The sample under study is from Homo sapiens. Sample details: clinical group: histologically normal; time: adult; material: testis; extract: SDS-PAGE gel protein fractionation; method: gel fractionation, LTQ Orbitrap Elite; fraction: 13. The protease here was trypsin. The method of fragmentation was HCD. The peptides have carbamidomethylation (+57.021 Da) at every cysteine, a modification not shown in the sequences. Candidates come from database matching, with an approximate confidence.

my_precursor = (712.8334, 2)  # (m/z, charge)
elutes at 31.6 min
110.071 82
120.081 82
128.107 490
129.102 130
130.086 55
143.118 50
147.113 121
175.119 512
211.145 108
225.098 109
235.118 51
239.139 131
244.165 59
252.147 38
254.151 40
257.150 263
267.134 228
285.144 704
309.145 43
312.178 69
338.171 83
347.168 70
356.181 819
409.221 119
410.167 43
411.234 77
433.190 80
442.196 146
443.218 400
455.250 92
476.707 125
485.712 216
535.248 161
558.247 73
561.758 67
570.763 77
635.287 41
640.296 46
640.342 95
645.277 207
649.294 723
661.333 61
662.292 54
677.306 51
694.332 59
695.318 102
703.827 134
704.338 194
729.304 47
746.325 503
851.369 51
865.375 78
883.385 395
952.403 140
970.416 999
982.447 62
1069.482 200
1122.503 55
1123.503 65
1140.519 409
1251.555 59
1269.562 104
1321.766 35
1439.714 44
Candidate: (ac)-LEAVSHTSDMHR 0.99
Modified residues: acetylation on the N-terminus; Chemical formula: C58H93N19O21S; Precursor error: +0.6 ppm; Share of listed intensity explained: 76%; From protein: Adenylyl cyclase-associated protein 1 (CAP1, Q01518); Position in protein: 18-29; Observed mass: 1423.652 Da
Annotated peaks: imm(H) = 110.071; a(1) = 128.107; y(1) = 175.119; int. SH = 225.098; a(2) = 257.150; b(2)-H2O = 267.134; b(2) = 285.144; y(2) = 312.178; b(3)-H2O = 338.171; b(3) = 356.181; y(7)-H2O²⁺ = 433.190; y(7)²⁺ = 442.196; y(3) = 443.218; b(4) = 455.250; y(8)-H2O²⁺ = 476.707; y(8)²⁺ = 485.712; y(9)²⁺ = 535.248; y(4) = 558.247; y(10)-H2O²⁺ = 561.758; y(10)²⁺ = 570.763; y(11)²⁺ = 635.287; y(5) = 645.277; b(6)-H2O = 661.333; prec-H2O²⁺ = 703.827; y(6)-NH3 = 729.304; y(6) = 746.325; y(7)-H2O = 865.375; y(7) = 883.385; y(8)-H2O = 952.403; y(8) = 970.416; b(9) = 982.447; y(9) = 1069.482; y(10)-H2O = 1122.503; y(10)-NH3 = 1123.503; y(10) = 1140.519; y(11)-H2O = 1251.555; y(11) = 1269.562